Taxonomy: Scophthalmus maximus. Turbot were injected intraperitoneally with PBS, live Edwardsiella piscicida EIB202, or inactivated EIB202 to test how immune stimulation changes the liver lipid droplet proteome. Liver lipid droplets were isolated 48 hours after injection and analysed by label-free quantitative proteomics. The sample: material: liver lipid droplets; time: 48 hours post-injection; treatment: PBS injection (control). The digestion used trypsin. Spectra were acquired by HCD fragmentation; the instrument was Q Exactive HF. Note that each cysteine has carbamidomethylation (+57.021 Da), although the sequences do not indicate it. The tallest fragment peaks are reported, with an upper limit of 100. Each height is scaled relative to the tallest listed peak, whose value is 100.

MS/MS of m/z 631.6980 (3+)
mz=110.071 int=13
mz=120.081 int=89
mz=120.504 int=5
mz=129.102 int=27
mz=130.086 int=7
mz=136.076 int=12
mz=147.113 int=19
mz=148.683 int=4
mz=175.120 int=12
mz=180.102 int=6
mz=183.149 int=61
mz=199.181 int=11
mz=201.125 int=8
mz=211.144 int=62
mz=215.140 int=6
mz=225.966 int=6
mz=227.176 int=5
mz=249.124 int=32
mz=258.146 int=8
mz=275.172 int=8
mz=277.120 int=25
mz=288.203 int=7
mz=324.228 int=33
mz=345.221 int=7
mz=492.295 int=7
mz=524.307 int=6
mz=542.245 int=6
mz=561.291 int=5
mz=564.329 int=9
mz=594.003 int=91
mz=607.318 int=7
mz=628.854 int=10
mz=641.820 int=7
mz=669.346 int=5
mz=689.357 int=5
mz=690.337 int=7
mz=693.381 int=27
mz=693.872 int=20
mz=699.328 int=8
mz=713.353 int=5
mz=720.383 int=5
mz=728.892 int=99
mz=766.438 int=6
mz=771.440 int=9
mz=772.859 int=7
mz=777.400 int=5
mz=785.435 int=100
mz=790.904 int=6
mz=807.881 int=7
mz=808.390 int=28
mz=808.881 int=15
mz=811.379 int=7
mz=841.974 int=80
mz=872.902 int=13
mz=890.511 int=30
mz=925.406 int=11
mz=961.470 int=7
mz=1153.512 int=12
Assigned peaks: y14++ (785.44), y13++ (728.89), y16+++ (594.00), y15++ (841.97), b2 (211.14), a2 (183.15), b3 (324.23), y16++ (890.51), y12++ (693.38), y1-H2O (129.10), y1 (147.11), int. LI-CO (199.18), y11++ (628.85), y7 (771.44), y10++ (564.33), int. IS (201.13), y2-NH3 (258.15), y2 (275.17), y1-NH3 (130.09), b7 (766.44), int. PLIAE (524.31), int. LI (227.18), y5 (561.29), y13-NH3++ (720.38)
Peptide call: LPLIAEEISRPLSQAQK
Confidence: 99%
Other contenders: none
Bond coverage: 11 of 16 | Source protein: Flotillin (flot1b, A0A8D3CFD5) | Species: Scophthalmus maximus | Observed mass: 1892.072 Da